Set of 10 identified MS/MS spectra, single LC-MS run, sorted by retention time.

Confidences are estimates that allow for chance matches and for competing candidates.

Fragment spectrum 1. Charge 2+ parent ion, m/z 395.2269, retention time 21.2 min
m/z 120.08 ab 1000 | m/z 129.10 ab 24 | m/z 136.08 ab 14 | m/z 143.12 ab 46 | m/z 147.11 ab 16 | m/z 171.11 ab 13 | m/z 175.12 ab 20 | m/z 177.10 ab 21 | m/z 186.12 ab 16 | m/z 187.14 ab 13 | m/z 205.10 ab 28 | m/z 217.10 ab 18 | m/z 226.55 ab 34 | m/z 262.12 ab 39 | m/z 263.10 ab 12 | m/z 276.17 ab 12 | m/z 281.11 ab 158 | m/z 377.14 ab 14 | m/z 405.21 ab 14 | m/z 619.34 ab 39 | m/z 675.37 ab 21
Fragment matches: 143.12 -> a2; 619.34 -> y5; 175.12 -> y1; 405.21 -> y3; 171.11 -> b2; 276.17 -> y2
Suggested sequence: AVTIETR [probable]
Theoretical neutral mass: 788.4392 Da | Order not shown by the fragments: A1-V2, T3-I4

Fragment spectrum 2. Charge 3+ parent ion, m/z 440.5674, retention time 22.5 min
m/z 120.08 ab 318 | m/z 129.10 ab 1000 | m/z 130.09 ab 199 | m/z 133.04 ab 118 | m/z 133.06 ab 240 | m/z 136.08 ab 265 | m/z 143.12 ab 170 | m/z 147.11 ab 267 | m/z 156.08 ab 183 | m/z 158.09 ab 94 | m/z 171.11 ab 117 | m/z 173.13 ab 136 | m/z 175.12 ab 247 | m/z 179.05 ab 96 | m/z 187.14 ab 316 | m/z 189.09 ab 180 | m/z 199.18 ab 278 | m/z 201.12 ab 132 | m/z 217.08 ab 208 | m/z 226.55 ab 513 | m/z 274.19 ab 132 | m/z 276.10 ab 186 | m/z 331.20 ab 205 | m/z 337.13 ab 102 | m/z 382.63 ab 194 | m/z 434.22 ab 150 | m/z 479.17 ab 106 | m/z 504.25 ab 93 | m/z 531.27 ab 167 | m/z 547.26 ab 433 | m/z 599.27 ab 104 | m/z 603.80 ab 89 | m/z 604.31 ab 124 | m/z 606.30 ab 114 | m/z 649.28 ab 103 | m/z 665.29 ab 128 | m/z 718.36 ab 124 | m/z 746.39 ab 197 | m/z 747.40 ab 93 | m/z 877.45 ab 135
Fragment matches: 129.10 -> y1-H2O; 547.26 -> y10(2+); 199.18 -> a2; 147.11 -> y1; 331.20 -> y3; 130.09 -> y1-NH3; 877.45 -> y8; 604.31 -> y11(2+) iso1; 603.80 -> y11(2+)
Suggested sequence: ILSEMGKTEPSK [probable]
Theoretical neutral mass: 1318.6803 Da | Order not shown by the fragments: S3-E4, M5-E9, P10-S11

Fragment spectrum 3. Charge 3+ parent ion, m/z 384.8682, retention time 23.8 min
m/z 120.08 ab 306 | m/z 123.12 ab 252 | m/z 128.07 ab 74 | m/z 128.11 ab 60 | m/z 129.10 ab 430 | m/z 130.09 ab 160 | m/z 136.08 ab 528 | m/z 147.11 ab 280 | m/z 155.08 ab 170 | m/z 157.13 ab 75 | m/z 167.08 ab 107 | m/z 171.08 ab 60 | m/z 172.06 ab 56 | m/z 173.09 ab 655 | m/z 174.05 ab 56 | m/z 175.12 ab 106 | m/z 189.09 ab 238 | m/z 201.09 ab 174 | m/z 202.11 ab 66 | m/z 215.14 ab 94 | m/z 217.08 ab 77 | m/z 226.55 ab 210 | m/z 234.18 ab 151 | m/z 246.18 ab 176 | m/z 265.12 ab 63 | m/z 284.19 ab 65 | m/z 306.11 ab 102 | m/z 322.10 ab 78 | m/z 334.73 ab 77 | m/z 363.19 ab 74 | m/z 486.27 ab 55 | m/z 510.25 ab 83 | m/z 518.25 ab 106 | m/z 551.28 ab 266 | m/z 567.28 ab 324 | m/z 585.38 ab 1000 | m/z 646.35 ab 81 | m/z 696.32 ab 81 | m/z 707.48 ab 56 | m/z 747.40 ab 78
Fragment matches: 136.08 -> imm Y; 175.12 -> y1; 518.25 -> y4; 646.35 -> y5; 747.40 -> y6; 265.12 -> a2; 486.27 -> y8-H2O(2+)
Suggested sequence: YELTKDEVR [probable]
Theoretical neutral mass: 1151.5823 Da | Order not shown by the fragments: Y1-L3, D6-V8

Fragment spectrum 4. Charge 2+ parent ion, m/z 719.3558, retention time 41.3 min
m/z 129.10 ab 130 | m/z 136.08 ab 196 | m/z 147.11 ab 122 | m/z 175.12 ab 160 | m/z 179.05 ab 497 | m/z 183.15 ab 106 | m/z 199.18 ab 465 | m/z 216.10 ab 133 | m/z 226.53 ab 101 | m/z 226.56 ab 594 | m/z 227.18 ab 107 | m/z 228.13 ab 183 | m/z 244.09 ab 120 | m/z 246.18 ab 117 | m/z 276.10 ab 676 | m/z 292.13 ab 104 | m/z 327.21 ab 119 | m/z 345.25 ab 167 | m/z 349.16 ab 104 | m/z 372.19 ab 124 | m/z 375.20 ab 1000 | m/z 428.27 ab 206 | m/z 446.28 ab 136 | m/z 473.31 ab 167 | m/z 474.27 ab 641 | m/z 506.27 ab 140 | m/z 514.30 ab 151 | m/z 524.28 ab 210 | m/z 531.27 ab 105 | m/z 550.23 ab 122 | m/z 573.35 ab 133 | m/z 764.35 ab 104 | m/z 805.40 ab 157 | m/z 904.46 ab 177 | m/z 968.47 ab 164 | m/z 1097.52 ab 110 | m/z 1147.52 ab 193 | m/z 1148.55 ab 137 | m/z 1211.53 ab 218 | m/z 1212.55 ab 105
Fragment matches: 199.18 -> a2; 428.27 -> y4; 136.08 -> imm Y; 1147.52 -> b10-NH3; 904.46 -> y8-CH4SO; 175.12 -> y1; 805.40 -> y7; 227.18 -> b2
Suggested sequence: IINEYTM(+15.99)EPGVR [probable]
Theoretical neutral mass: 1436.6970 Da | Order not shown by the fragments: N3-Y5, T6-E8, P9-V11

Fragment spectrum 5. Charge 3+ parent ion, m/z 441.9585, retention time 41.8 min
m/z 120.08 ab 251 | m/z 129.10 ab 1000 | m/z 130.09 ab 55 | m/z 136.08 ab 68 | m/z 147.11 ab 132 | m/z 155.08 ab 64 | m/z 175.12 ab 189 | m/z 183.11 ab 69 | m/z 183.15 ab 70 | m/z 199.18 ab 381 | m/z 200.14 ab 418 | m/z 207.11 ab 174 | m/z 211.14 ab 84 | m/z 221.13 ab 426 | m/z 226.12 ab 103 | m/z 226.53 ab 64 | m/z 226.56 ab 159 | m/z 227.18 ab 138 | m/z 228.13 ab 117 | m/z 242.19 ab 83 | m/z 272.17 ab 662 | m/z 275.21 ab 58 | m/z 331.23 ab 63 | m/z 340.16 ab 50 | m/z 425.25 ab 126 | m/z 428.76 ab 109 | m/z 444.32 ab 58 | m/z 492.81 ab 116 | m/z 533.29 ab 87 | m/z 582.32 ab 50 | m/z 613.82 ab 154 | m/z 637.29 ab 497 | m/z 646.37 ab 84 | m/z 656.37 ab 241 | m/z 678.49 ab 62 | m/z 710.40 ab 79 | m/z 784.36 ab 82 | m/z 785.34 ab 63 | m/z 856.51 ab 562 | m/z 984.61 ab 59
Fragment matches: 129.10 -> y1-H2O; 856.51 -> y7; 199.18 -> a2; 227.18 -> b2; 147.11 -> y1; 492.81 -> y8(2+); 428.76 -> y7(2+); 533.29 -> y4; 646.37 -> y5; 331.23 -> b6-NH3(2+); 678.49 -> b6; 984.61 -> y8; 275.21 -> y2; 130.09 -> y1-NH3; 582.32 -> internal PIIEE
Suggested sequence: LLIKPIIEEKK [confident]
Theoretical neutral mass: 1322.8537 Da | Order not shown by the fragments: P5-I6

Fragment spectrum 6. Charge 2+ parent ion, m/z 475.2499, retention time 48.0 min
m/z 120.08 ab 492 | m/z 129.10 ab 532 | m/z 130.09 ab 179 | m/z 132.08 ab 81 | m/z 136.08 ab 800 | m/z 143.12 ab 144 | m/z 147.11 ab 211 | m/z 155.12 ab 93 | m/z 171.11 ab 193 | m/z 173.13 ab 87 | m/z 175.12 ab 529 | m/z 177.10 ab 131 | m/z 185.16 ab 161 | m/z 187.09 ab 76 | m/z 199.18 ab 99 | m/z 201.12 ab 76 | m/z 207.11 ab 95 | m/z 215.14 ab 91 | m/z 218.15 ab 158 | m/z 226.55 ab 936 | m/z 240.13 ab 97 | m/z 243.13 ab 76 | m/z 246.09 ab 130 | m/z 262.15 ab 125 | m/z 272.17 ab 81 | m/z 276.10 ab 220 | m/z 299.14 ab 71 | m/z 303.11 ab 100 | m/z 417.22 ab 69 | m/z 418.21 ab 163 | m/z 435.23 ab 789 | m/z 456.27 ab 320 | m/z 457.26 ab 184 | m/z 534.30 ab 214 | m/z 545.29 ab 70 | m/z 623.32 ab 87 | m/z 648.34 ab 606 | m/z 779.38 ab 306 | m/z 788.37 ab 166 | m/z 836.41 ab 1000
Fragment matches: 836.41 -> y7; 136.08 -> imm Y; 435.23 -> y3; 648.34 -> y5; 175.12 -> y1; 779.38 -> y6; 534.30 -> y4; 171.11 -> b2; 418.21 -> y3-NH3; 143.12 -> a2; 246.09 -> internal MN; 303.11 -> internal GMN; 417.22 -> y3-H2O
Suggested sequence: LGMNVPYR [confident]
Theoretical neutral mass: 948.4851 Da | Order not shown by the fragments: P6-Y7

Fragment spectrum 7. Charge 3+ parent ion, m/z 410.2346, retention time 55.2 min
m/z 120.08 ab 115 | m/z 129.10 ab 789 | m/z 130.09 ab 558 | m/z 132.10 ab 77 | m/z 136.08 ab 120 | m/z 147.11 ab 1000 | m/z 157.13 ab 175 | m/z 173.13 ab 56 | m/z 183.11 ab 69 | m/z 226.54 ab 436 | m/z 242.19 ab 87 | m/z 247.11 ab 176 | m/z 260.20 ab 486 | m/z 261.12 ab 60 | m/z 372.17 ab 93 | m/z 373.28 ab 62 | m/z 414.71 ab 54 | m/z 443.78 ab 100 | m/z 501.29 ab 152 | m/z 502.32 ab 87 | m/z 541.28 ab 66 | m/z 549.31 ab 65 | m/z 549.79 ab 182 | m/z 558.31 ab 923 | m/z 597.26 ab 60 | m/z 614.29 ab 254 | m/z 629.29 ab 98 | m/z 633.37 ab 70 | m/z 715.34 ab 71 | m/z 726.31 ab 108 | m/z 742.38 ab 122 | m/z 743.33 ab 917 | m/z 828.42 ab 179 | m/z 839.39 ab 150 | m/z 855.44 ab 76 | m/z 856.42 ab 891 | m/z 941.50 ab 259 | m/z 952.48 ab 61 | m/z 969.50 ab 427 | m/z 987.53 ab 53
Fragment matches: 147.11 -> y1; 558.31 -> y9(2+); 856.42 -> b7; 129.10 -> y1-H2O; 130.09 -> y1-NH3; 260.20 -> y2; 969.50 -> b8; 941.50 -> a8; 549.79 -> y9-NH3(2+); 828.42 -> a7; 501.29 -> y8(2+); 839.39 -> b7-NH3; 443.78 -> y7(2+); 242.19 -> y2-H2O; 502.32 -> y4; 373.28 -> y3; 952.48 -> b8-NH3
Suggested sequence: INDRLDEILK [confident]
Theoretical neutral mass: 1227.6823 Da | Order not shown by the fragments: R4-D6

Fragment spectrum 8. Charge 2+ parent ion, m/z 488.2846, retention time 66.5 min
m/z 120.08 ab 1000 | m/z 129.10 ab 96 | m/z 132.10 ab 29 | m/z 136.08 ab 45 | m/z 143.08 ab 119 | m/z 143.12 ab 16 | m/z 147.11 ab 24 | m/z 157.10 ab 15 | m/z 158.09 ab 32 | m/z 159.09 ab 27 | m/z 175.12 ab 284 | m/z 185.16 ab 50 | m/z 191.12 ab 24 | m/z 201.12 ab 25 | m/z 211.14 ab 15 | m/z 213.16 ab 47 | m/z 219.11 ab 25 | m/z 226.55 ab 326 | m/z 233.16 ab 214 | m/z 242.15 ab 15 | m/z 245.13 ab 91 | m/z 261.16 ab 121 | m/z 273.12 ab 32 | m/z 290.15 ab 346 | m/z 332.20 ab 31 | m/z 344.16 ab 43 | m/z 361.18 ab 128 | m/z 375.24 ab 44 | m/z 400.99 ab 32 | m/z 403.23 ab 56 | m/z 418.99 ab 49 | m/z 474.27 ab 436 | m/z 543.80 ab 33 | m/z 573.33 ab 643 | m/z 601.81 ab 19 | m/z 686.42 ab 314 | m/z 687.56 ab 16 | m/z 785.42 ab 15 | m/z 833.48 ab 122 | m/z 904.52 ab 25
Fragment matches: 120.08 -> imm F; 573.33 -> y5; 474.27 -> y4; 290.15 -> b3; 686.42 -> b7; 175.12 -> y1; 233.16 -> internal FL-CO; 361.18 -> y3; 833.48 -> y7; 261.16 -> internal FL; 143.08 -> b2; 403.23 -> b4; 185.16 -> internal LV-CO; 213.16 -> internal LV; 375.24 -> a4; 344.16 -> y3-NH3; 273.12 -> y2-NH3; 158.09 -> y1-NH3; 332.20 -> internal AFL; 219.11 -> internal AF; 904.52 -> y8; 191.12 -> internal AF-CO
Suggested sequence: AAFLVIADR [confident]
Theoretical neutral mass: 974.5549 Da | Order not shown by the fragments: none

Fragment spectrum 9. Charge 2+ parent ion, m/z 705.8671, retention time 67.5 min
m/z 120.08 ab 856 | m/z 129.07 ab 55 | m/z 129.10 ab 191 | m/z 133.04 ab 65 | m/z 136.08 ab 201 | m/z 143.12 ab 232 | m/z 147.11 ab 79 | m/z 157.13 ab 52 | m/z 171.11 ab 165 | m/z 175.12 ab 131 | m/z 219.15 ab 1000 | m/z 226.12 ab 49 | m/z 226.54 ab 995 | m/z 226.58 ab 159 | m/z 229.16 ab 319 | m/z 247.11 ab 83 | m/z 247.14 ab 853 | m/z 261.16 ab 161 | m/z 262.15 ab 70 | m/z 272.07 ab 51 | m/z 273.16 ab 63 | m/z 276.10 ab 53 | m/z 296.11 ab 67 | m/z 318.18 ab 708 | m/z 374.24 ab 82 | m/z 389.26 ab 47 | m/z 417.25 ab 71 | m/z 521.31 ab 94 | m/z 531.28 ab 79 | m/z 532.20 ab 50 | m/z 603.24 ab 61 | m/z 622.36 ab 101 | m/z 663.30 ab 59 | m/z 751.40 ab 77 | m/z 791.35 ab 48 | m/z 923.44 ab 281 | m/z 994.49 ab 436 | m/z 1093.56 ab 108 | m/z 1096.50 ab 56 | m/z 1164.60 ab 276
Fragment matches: 219.15 -> a2; 120.08 -> imm F; 247.14 -> b2; 318.18 -> b3; 994.49 -> y9; 923.44 -> y8; 1164.60 -> y11; 143.12 -> internal VA-CO; 129.10 -> y1-H2O; 171.11 -> internal VA; 261.16 -> y2; 1093.56 -> y10; 622.36 -> y5; 521.31 -> y4; 374.24 -> y3; 147.11 -> y1; 751.40 -> y6; 417.25 -> b4; 129.07 -> internal AG
Suggested sequence: FVAVAGDETFLNK [confident]
Theoretical neutral mass: 1409.7191 Da | Order not shown by the fragments: F1-V2, G6-D7

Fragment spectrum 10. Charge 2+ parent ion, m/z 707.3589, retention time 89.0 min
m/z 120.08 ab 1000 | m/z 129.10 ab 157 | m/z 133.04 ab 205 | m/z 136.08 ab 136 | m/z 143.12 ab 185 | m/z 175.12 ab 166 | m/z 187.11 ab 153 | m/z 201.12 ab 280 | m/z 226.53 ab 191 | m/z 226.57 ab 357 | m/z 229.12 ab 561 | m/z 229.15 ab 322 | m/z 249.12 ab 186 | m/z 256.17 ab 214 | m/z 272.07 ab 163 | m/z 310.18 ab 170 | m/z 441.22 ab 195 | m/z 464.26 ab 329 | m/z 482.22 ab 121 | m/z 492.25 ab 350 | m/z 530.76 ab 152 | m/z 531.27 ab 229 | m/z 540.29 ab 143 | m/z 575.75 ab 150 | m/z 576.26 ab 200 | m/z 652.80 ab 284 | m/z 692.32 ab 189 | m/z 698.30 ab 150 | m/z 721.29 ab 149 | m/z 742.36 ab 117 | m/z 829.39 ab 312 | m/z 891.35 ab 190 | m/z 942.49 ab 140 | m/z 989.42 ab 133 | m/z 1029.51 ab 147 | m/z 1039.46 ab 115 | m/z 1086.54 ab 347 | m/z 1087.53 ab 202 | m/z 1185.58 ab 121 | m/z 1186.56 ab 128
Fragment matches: 229.12 -> b2; 1086.54 -> y10; 829.39 -> y7; 201.12 -> a2; 441.22 -> y3; 310.18 -> y2; 129.10 -> y1-H2O; 1029.51 -> y9; 540.29 -> y4; 942.49 -> y8; 136.08 -> imm Y; 1185.58 -> y11; 742.36 -> y6
Suggested sequence: IDVGSISAMVMYK [confident]
Theoretical neutral mass: 1412.7044 Da | Order not shown by the fragments: I1-D2, A8-M9, Y12-K13

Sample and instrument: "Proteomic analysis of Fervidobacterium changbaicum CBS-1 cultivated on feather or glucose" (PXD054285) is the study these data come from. This one is from Fervidobacterium changbaicum. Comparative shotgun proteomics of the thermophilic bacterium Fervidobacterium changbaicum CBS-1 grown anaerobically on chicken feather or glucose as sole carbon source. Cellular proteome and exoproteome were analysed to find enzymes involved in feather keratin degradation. Sample conditions: strain: CBS-1; genome: CP026721. Cleavage enzyme: trypsin. MS used: Orbitrap Exploris 480.